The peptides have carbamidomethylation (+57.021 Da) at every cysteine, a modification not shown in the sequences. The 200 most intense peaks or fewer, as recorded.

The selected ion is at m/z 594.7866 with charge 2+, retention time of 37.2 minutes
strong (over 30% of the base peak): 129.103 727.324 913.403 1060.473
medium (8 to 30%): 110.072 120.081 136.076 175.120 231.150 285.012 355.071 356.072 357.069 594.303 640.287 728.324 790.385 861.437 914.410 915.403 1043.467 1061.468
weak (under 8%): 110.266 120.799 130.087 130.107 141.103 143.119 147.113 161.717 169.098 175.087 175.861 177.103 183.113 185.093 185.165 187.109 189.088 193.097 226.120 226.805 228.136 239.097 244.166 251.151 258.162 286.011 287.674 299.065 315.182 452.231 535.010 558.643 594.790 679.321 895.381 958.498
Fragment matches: 175.120: y1; 452.231: y3; 640.287: y5; 727.324: y6; 913.403: y7; 1060.473: y8; 258.162: b2-18; 594.790: p^2; 120.081: immonium F; 136.076: immonium Y; 728.324: y6+i; 914.410: y7+i; 1061.468: y8+i
Suggested sequence: KFWSGMYNR - high
PTMs: none | Chemical formula: C55H77N15O13S | Calculated monoisotopic mass: 1187.5546 Da | Backbone bonds with an ion: 6 of 8 | Protein match: Phosphatidylinositol-3-phosphate phosphatase MTMR7 (MTMR7, Q9Y216) | Position in protein: 498-506 | Species: Homo sapiens

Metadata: Sample: Homo sapiens. Fragmentation by HCD.